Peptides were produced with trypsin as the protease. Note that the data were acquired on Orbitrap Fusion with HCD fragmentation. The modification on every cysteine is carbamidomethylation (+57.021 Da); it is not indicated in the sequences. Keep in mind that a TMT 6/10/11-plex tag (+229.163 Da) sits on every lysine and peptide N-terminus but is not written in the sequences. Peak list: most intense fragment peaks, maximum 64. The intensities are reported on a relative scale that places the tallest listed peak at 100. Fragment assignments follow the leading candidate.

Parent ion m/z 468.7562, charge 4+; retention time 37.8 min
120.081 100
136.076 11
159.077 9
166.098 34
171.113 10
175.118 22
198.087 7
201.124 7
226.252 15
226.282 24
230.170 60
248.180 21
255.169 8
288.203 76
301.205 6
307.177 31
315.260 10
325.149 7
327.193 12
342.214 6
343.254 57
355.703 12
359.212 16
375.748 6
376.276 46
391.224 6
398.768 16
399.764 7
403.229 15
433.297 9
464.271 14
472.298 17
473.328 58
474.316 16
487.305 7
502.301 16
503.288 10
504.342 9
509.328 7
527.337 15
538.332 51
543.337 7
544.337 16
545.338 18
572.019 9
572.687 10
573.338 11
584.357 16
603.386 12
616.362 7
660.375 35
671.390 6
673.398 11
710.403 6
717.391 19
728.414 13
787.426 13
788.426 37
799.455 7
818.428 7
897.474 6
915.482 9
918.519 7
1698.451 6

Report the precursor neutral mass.
That works out to 1870.996 Da: (m/z − 1.00728) × 4.

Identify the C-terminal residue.
Arginine, R.

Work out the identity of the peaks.
- y1, 175.118
- whole tag, 230.170
- y2, 288.203
- a1, 315.260
- b1, 343.254
- y3, 403.229
- y4, 502.301
- b3-H2O, 509.328
- b3, 527.337
- y5, 573.338
- b4, 584.357
- y6, 660.375
- b5, 671.390
- b6-H2O, 710.403
- y7, 717.391
- b6, 728.414
- b7, 799.455
- y8, 818.428
- y9-H2O, 897.474
- y9, 915.482

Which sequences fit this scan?
LPSGSGAASPTGSAVDIR
Probability correct: 0.99
Other candidates: none found

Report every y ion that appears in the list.
y1, y2, y3, y4, y5, y6, y7, y8 and y9.

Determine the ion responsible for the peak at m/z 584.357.
At m/z 584.357: b4, corresponding to the first 4 residues (LPSG), charge 1+.